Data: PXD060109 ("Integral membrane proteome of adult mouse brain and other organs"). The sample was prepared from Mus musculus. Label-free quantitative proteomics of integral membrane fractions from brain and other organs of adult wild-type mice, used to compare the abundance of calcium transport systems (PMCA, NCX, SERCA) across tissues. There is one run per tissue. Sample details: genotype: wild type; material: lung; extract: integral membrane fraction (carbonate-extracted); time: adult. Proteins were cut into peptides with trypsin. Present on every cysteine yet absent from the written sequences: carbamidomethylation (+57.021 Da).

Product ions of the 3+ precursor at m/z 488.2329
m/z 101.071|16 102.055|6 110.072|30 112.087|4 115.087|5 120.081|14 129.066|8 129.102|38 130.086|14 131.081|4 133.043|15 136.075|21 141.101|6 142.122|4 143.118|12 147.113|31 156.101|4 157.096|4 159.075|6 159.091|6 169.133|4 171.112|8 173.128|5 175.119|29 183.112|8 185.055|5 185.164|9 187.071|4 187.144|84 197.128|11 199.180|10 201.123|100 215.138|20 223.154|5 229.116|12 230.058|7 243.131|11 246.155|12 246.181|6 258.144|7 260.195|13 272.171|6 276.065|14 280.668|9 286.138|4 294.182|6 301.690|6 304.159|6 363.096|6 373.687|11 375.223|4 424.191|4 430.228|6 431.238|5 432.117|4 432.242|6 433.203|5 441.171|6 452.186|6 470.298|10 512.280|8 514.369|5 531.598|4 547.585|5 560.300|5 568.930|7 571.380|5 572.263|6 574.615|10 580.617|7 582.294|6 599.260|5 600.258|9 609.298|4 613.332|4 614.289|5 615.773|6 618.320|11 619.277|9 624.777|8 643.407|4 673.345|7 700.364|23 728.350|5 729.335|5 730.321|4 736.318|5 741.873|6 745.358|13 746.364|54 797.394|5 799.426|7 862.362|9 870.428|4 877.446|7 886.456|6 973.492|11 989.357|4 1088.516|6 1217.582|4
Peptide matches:
  TICDSSVSTHDLK | confident
Chemical formula: C59H99N17O24S; Calculated mass: 1461.6770 Da; Bonds covered: 11 of 12; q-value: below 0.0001; Taxon: Mus musculus
Fragment ions: 147.113 y1, 260.195 y2, 375.223 y3, 512.280 y4, 613.332 y5, 700.364 y6, 799.426 y7, 886.456 y8, 973.492 y9, 1088.516 y10, 624.777 y11++, 215.138 b2, 129.102 y1-H2O, 130.086 y1-NH3, 615.773 y11-H2O++, 197.128 b2-H2O, 187.144 a2, 363.096 int(CDS), 441.171 int(STHD), 110.072 H immonium, 133.043 C(cam) immonium
Likely co-fragmented peptide: VLEQHKLNKDQWEER (4+, m/z 488.75): 175.119 y1, 304.159 y2, 433.203 y3, 619.277 y4, 862.362 y6, 1217.582 y9